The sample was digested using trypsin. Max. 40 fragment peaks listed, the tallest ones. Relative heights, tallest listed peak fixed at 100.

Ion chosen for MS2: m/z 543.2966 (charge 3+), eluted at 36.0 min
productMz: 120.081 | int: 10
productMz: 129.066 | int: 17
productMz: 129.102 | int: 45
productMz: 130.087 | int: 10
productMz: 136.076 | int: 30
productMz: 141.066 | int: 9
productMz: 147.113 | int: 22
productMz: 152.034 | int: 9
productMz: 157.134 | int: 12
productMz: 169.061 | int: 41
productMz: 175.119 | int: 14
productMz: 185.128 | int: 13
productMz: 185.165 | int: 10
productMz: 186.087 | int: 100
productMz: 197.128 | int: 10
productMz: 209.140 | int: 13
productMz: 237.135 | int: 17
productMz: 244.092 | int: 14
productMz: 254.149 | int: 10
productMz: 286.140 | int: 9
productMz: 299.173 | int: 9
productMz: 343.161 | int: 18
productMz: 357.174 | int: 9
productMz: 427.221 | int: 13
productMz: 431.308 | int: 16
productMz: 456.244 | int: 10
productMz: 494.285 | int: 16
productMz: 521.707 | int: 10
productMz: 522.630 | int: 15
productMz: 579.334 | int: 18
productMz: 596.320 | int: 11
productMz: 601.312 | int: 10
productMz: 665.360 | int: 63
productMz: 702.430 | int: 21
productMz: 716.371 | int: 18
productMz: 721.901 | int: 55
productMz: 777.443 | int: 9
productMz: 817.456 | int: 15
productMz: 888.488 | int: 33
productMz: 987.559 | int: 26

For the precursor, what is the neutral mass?
M = (m/z − 1.00728) × 3 = 1626.868 Da.

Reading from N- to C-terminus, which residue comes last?
Lysine, written K.

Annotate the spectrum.
186.087 (b(2)), 665.360 (y(13) 2+), 721.901 (y(14) 2+), 129.102 (y(1)-H2O), 169.061 (b(2)-NH3), 888.488 (y(8)), 987.559 (y(9)), 147.113 (y(1)), 702.430 (y(6)), 579.334 (y(11) 2+), 343.161 (GDAV internal), 431.308 (y(3)), 494.285 (y(9) 2+), 817.456 (y(7)), 244.092 (GDA internal), 130.087 (y(1)-NH3), 286.140 (LGD internal), 299.173 (b(3)), 357.174 (LGDA internal)

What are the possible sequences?
GQLGDAVVADGVDKRK
Probability: 99%

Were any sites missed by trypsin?
Yes: after K14 and R15 (2 in all).

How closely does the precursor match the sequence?
Referenced to the computed m/z of 543.2969, the error is -0.6 ppm.

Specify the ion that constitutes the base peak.
The signal at m/z 186.087 corresponds to b(2), namely the first 2 residues (GQ), charge 1+.

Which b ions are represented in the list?
b2 and b3.